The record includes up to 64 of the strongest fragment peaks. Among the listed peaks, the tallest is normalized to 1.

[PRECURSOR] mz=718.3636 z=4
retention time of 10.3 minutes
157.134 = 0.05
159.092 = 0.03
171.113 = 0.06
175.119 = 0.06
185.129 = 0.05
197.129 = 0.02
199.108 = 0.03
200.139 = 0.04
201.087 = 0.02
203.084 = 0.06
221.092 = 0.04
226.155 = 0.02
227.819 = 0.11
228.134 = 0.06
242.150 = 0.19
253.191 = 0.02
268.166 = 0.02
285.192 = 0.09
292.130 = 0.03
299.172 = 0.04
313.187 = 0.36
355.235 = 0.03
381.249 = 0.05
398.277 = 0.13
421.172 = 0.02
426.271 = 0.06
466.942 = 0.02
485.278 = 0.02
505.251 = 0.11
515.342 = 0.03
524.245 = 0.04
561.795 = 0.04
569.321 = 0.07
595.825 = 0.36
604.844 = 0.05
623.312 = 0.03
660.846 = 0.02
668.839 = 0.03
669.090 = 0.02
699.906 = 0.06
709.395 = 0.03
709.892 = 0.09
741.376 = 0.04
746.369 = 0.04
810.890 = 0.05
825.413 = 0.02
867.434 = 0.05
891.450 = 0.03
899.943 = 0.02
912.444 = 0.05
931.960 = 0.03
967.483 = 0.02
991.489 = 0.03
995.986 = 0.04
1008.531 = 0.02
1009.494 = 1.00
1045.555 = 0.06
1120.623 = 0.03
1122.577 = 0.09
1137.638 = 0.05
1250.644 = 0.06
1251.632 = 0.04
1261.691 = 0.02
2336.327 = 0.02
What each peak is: 175.119 [y1 +R], 1045.555 [y10], 699.906 [y13^2+ +PKK], 466.942 [y13^3+], 891.450 [y23^3+], 668.839 [y23^4+], 199.108 [b2 +PT], 171.113 [a2], 268.166 [a3], 159.092 [imm W], 669.090 [y23^4+ isotope]
Peptide: PTPEEQVDQWFDPKKPSTTEVGAKR
Confidence: tentative
Measured neutral mass: 2869.425 Da

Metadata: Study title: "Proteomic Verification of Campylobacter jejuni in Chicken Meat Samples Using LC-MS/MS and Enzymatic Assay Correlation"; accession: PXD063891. Protease for the digest: trypsin. Source instrument: Orbitrap Exploris 240.